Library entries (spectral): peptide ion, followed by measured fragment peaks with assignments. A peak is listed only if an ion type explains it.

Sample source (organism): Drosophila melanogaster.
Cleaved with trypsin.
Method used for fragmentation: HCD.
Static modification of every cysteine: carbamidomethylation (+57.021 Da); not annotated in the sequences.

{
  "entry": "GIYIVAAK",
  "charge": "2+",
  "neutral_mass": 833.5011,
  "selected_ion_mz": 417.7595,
  "peakList": [[129.103, 201, "y1-H2O"], [130.087, 65, "y1-NH3"], [136.076, 599, "Imm-Y"], [143.119, 999, "a2"], [147.113, 167, "y1"], [171.114, 171, "b2"], [185.166, 28, "IV-CO internal"], [200.140, 68, "y2-H2O"], [201.124, 35, "y2-NH3"], [213.161, 25, "IV internal"], [218.151, 169, "y2"], [242.151, 51, "VAA internal"], [249.161, 289, "IY-CO internal"], [277.156, 199, "IY internal"], [284.198, 45, "IVA internal"], [289.188, 228, "y3"], [334.177, 59, "b3"], [376.224, 108, "YIV internal"], [388.257, 367, "y4"], [447.263, 71, "b4"], [501.342, 199, "y5"], [664.406, 476, "y6"]]
}
Chance of being right: 0.99

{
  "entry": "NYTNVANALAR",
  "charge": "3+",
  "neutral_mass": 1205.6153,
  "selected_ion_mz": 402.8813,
  "peakList": [[112.088, 122, "Imm-R-NH3"], [136.076, 358, "Imm-Y"], [158.093, 245, "y1-NH3"], [175.120, 999, "y1"], [229.131, 57, "y2-NH3"], [246.157, 213, "y2"], [250.120, 132, "a2"], [278.115, 94, "b2"], [315.166, 62, "TNV internal"], [359.242, 219, "y3"], [361.152, 83, "b3-H2O"], [430.278, 197, "y4"], [475.194, 81, "b4-H2O"], [527.298, 58, "y5-NH3"], [544.323, 472, "y5"], [592.277, 114, "b5"], [598.335, 66, "y6-NH3"], [615.362, 103, "y6"]]
}
Chance of being right: 0.99

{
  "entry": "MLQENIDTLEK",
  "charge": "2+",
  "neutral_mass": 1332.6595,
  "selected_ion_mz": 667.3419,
  "peakList": [[101.072, 264, "Imm-Q"], [102.056, 52, "Imm-E"], [104.054, 237, "Imm-M"], [129.103, 128, "y1-H2O"], [130.087, 77, "y1-NH3"], [147.113, 130, "y1"], [215.140, 44, "TL internal"], [217.138, 999, "a2"], [230.114, 130, "QE-CO internal"], [242.151, 112, "LQ internal"], [245.133, 177, "b2"], [258.110, 73, "QE internal"], [258.146, 100, "y2-H2O"], [276.156, 95, "y2"], [373.192, 83, "b3"], [389.240, 71, "y3"], [490.289, 252, "y4"], [536.271, 121, "y9-H2O++"], [605.317, 310, "y5"], [718.402, 83, "y6"], [832.445, 219, "y7"], [943.473, 85, "y8-H2O"], [944.465, 52, "y8-NH3"], [961.487, 350, "y8"], [1071.537, 75, "y9-H2O"], [1072.521, 294, "y9-NH3"], [1089.545, 217, "y9"], [1202.627, 53, "y10"]]
}
Chance of being right: 0.99